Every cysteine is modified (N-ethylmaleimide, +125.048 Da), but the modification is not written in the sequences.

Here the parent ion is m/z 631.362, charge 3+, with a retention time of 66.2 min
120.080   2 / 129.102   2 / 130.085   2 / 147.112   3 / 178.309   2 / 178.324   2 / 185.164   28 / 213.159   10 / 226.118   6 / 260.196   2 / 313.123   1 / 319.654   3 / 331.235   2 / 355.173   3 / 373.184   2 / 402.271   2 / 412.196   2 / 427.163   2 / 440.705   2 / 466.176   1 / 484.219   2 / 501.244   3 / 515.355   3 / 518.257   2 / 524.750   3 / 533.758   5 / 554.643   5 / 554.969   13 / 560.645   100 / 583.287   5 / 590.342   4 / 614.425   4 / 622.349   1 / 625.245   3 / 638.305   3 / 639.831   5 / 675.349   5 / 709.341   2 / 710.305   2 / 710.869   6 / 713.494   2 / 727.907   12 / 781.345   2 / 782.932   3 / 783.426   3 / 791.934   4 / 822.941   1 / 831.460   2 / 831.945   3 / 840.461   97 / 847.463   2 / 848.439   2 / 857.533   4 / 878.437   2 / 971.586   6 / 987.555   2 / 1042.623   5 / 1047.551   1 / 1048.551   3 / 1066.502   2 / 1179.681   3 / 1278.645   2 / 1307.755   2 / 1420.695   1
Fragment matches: 147.112 [y1]; 260.196 [y2]; 331.235 [y3]; 402.271 [y4]; 515.355 [y5]; 614.425 [y6]; 713.494 [y7]; 857.533 [y9]; 971.586 [y10]; 1042.623 [y11]; 1179.681 [y12]; 590.342 [y12(2+)]; 1307.755 [y13]; 727.907 [y14(2+)]; 791.934 [y15(2+)]; 840.461 [y16(2+)]; 560.645 [y16(3+)]; 213.159 [b2]; 1278.645 [b12]; 639.831 [b12(2+)]; 129.102 [y1-18]; 130.085 [y1-17]; 782.932 [y15-18(2+)]; 783.426 [y15-17(2+)]; 831.460 [y16-18(2+)]; 831.945 [y16-17(2+)]; 185.164 [a2]; 226.118 [int PQ]; 373.184 [int PQF]; 501.244 [int PQFQ]; 638.305 [int PQFQH]; 709.341 [int PQFQHA]; 120.080 [Imm-F]
Best match: VIPQFQHANGSVVLAAIK [0.99]
Modified residues: none
Molecular formula: C87H142N24O23
Bonds covered: 15 of 17
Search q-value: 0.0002
Neutral mass: 1891.064 Da

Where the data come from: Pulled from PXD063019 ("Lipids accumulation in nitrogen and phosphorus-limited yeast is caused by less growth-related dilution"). The study covers Yarrowia lipolytica and Rhodotorula toruloides. Proteolysis: trypsin. For these spectra the fragmentation method was HCD.